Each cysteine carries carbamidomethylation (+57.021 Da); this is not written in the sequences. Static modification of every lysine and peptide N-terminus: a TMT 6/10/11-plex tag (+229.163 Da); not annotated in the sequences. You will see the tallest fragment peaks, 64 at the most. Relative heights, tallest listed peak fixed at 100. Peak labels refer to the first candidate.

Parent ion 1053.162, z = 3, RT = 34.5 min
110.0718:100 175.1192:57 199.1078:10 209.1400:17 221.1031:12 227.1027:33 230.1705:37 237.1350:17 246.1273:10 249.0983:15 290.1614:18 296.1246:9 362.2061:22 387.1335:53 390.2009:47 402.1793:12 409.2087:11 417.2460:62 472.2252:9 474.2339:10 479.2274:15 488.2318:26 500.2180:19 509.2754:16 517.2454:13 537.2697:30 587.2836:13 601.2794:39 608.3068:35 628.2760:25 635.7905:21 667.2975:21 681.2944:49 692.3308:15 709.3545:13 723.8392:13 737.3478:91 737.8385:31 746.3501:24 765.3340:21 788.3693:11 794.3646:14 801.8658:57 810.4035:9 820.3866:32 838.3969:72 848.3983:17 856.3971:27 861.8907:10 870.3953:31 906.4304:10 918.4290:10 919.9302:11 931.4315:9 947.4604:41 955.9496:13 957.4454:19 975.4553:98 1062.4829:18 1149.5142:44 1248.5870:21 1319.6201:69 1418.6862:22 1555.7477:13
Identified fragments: immonium H at 110.0718, y1 at 175.1192, int(PE-CO) at 199.1078, int(HV-CO) at 209.1400, int(PE) at 227.1027, whole tag at 230.1705, int(HV) at 237.1350, a1 at 362.2061, int(PEC) at 387.1335, b1 at 390.2009, int(CLQ) at 402.1793, y3 at 417.2460, b6-H2O 2+ at 479.2274, b6 2+ at 488.2318, int(PECL) at 500.2180, a2 at 509.2754, b2 at 537.2697, b8 2+ at 601.2794, b3 at 608.3068, int(PECLQ) at 628.2760, b9 2+ at 681.2944, a4 at 709.3545, b4 at 737.3478, b10 2+ at 737.8385, int(PECLQH) at 765.3340, b11 2+ at 801.8658, a5 at 810.4035, b5-H2O at 820.3866, b5 at 838.3969, b12-NH3 2+ at 861.8907, b12 2+ at 870.3953, y8 at 918.4290, b13 2+ at 919.9302, a6 at 947.4604, b6-H2O at 957.4454, b6 at 975.4553, y10 at 1062.4829, y11 at 1149.5142, y12 at 1248.5870, y13 at 1319.6201, y14 at 1418.6862, y15 at 1555.7477
Rank 1: CFAETHPECLQHVAVSGSSGQNDLER (45%); CFAETHPECLQHVAVSSGSGQNDLER (30%)

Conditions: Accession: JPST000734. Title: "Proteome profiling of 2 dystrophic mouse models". The biological material was derived from Mus musculus. Recorded for this sample: strain: C57BL/6 background; material: tibialis anterior muscle; health: mixed: healthy and Duchenne muscular dystrophy models; time: 16 weeks of age; multiplexed genotypes: wild type, mdx, mdx52 (3 mice each); fraction: IEF fraction 69. The enzyme used for digestion was trypsin. Spectra were recorded on Q Exactive using HCD fragmentation.